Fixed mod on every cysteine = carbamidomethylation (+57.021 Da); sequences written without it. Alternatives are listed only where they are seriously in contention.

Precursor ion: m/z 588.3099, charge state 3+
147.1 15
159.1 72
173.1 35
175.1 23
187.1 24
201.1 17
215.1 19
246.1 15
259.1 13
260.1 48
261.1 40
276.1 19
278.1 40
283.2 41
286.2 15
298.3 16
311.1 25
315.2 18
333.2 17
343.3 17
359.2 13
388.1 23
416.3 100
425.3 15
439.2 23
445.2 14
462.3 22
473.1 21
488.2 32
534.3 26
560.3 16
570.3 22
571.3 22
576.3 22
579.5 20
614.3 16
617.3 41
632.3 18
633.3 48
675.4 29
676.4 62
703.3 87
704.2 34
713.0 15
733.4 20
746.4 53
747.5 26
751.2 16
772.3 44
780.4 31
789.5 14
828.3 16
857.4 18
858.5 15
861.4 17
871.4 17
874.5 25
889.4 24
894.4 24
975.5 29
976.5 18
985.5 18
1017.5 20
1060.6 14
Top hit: RESGTTAWQLVNSSVK
ID confidence: 99%
Mods: none
Elemental formula: C75H123N23O26
Calculated monoisotopic mass: 1761.9010 Da
Precursor error: +3.9 ppm
Bonds covered: 12 of 15
Organism: Homo sapiens
Order not fixed by the main ion series: R1-E2, G4-T5, N12-S13
Peak assignments: 703.3 = b7; 159.1 = Imm-W; 746.4 = y7; 633.3 = y6; 617.3 = y11^2; 704.2 = b7 M+1; 534.3 = y5; 747.5 = y7 M+1; 874.5 = y8; 889.4 = b8; 187.1 = b3^2; 1017.5 = b9; 632.3 = b6; 857.4 = y8-NH3; 315.2 = y3-H2O; 871.4 = b8-H2O; 333.2 = y3; 614.3 = b6-H2O; 286.2 = b2; 246.1 = y2; 147.1 = y1; 445.2 = b8^2; 1060.6 = y9

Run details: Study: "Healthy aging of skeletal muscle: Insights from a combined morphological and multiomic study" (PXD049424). Source organism: Homo sapiens. Digestion: trypsin. Precursors were fragmented using HCD; instrument: Orbitrap Fusion Lumos. Fragments were measured at unit resolution, so match them within 0.5 m/z.